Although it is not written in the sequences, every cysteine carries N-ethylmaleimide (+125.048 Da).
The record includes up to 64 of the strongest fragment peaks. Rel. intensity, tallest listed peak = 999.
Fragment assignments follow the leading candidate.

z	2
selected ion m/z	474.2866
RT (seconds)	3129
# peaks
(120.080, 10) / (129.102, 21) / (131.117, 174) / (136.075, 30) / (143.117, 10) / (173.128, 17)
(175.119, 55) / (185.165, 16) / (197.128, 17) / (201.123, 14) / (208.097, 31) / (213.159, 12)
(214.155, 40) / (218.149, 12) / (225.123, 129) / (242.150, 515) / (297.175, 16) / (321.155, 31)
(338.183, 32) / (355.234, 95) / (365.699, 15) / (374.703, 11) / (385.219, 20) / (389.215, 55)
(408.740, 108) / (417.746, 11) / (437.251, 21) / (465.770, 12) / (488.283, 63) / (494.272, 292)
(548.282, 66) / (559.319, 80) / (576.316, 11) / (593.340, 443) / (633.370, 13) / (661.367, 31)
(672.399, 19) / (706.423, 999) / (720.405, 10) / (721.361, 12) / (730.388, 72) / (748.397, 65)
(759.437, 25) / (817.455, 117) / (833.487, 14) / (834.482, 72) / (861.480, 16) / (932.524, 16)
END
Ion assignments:
175.119 y1 +R
338.183 y2 +Y
437.251 y3 +V
494.272 y4 +G
593.340 y5 +V
297.175 y5(2+)
706.423 y6 +I
834.482 y7 +Q
417.746 y7(2+)
242.150 b2 +LQ
355.234 b3 +I
321.155 y2-17
576.316 y5-17
817.455 y7-17
225.123 b2-17
214.155 a2
465.770 precursor-17(2+)
185.165 int IV-28
213.159 int IV
136.075 immonium Y
Best hit: LQIVGVYR
Estimated probability: 99%
Monoisotopic mass: 946.5600 Da | Share of listed intensity explained: 74% | Bonds covered: 7 of 7 | Observed mass: 946.559 Da | Residues whose order the peaks leave open: none

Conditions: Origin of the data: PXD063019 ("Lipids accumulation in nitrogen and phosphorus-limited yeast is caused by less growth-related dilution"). Organisms in this study: Yarrowia lipolytica and Rhodotorula toruloides. Recorded for this sample: strain: IFO0880; material: cells; method: label-free data-dependent acquisition, Orbitrap Fusion Lumos. Proteins were subjected to digestion with trypsin. The method of fragmentation was HCD.